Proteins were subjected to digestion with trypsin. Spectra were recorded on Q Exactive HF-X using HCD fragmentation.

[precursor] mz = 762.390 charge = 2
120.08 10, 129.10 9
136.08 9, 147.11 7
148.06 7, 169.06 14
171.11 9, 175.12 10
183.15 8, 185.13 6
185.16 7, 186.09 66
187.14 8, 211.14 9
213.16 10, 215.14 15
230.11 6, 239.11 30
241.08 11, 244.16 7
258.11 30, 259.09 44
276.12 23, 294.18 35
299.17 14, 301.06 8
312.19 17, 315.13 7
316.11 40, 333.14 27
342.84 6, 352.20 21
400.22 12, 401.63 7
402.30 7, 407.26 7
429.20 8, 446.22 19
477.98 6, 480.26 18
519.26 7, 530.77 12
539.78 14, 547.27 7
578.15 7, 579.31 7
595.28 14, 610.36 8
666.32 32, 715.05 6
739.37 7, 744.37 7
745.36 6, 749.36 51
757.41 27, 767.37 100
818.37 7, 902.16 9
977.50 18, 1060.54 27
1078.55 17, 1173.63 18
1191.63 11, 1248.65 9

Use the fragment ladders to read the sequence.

A neutral mass of 1522.765 Da follows from the precursor at m/z 762.390 with charge 2+.

y series, read from the C-terminus, beginning at water plus a proton (19.018):
y1 148.06: +129.04 = E
y2 276.12: +128.06 = Q
y3 333.14: +57.02 = G
y4 446.22: +113.08 = L/I
y5 547.27: +101.05 = T
y7 757.41: +210.14 = a gap (could be L/I + P, in either order)
Last y ion to whole peptide (MH+): 766.36 = a gap, not read here

The b ladder begins at 1.007 (a proton) and is read from the N-terminus:
b2 239.11: +238.10 = a gap (could be H + T, in either order)
b3 352.20: +113.09 = L/I
b4 480.26: +128.06 = Q
b5 595.28: +115.02 = D
b6 666.32: +71.04 = A
b7 767.37: +101.05 = T
b9 977.50: +210.13 = a gap (could be L/I + P, in either order)
b10 1078.55: +101.05 = T
b11 1191.63: +113.08 = L/I
b12 1248.65: +57.02 = G
Remainder from the last b ion to MH+ minus water: 257.11 = a gap (could be A + W, or E + Q, in either order)

Result: (238.10 Da)LQDAT(210.13 Da)TLGQE, incomplete where a mass is shown. I and L are not distinguished.

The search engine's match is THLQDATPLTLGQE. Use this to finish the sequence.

Gap 238.10 -> TH (238.107)
Gap 210.13 -> PL (210.137)
The peptide's calculated mass is 1522.763 Da.

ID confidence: very strong
Ions assigned: y1 148.06 | y2 276.12 | y3 333.14 | y4 446.22 | y5 547.27 | y7 757.41 | b2 239.11 | b3 352.20 | b4 480.26 | b5 595.28 | b6 666.32 | b7 767.37 | b9 977.50 | b10 1078.55 | b10++ 539.78 | b11 1191.63 | b12 1248.65 | y2-H2O 258.11 | y2-NH3 259.09 | y3-H2O 315.13 | y3-NH3 316.11 | y4-NH3 429.20 | b7-H2O 749.36 | b10-H2O 1060.54 | b10-H2O++ 530.77 | b11-H2O 1173.63 | a7 739.37 | internal LG 171.11 | internal PL-CO 183.15 | internal GQ 186.09 | internal LT-CO 187.14 | internal PL 211.14 | internal LT 215.14 | internal TPL-H2O 294.18 | internal LGQ 299.17 | internal TPL 312.19 | internal TLGQ 400.22 | internal PLTLGQ 610.36